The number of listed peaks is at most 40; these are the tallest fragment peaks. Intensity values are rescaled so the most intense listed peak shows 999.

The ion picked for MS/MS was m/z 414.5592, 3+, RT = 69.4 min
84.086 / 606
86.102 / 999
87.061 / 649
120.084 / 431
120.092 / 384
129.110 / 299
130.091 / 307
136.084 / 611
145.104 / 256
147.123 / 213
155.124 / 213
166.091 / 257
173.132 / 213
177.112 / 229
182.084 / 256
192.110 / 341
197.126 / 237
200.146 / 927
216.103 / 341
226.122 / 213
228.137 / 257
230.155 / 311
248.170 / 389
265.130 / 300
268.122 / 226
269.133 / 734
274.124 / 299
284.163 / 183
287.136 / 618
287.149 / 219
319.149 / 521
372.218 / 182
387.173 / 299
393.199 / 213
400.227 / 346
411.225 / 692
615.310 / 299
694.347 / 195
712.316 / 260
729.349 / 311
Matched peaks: 130.09: y1-NH3+ | 230.16: y2-H2O+ | 248.17: y2+ | 269.13: b3-H2O+ | 287.14: b3+ | 393.20: y3-H2O+ | 400.23: b4+ | 411.23: y3+ | 615.31: y5+ | 712.32: y6-NH3+ | 729.35: y6+
Possible sequences:
#1 ATNILNGFYTK [confident, 99%]
Molecular formula: C57H88N14O17
Monoisotopic mass: 1240.6452 Da
Matched intensity: 30%
Neutral mass: 1240.656 Da
Order not fixed by the main ion series: A1-N3, G7-F8, T10-K11

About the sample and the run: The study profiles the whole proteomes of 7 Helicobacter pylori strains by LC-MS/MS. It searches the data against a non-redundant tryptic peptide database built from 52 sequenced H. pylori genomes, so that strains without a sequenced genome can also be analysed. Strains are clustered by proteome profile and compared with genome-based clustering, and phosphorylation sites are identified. Sample details: organism: Helicobacter pylori. The proteins underwent trypsin digestion.